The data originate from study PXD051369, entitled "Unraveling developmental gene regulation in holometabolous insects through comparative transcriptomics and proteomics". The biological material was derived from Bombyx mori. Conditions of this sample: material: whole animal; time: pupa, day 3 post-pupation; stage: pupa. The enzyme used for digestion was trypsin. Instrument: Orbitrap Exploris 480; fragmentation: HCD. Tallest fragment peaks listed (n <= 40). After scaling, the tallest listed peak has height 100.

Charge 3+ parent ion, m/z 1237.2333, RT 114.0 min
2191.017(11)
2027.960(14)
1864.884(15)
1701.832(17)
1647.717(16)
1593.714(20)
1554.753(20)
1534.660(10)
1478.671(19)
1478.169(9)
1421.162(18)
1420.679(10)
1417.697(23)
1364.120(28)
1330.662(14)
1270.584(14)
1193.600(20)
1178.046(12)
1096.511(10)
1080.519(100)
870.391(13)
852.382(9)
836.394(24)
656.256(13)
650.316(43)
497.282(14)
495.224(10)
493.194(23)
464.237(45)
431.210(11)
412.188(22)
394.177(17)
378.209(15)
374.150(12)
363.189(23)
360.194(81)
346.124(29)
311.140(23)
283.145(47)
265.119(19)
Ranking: {"LTYFTEDIGMNAYYYYFHSHLPFWWTSEK": "near certain, 99%"}
Mods: none
Elemental formula: C181H233N37O47S
Mass error: +2.2 ppm
Explained intensity: 82%
Bonds covered: 16 of 28
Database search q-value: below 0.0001
Observed mass: 3708.678 Da
Ion assignments:
int. TY: 265.119
int. YF-CO: 283.145
int. YF: 311.140
int. TED: 346.124
b3-H2O: 360.194
y3: 363.189
int. GMNA: 374.150
int. TYF-H2O: 394.177
int. TYF: 412.188
int. PFW: 431.210
y4: 464.237
int. FTED: 493.194
y5: 650.316
y6: 836.394
b7-H2O: 852.382
b7: 870.391
y8: 1080.519
y9: 1193.600
y10: 1330.662
b22++: 1364.120
y11: 1417.697
y23++: 1478.169
y23++ iso1: 1478.671
y12: 1554.753
y13: 1701.832
y14: 1864.884
y15: 2027.960
y16: 2191.017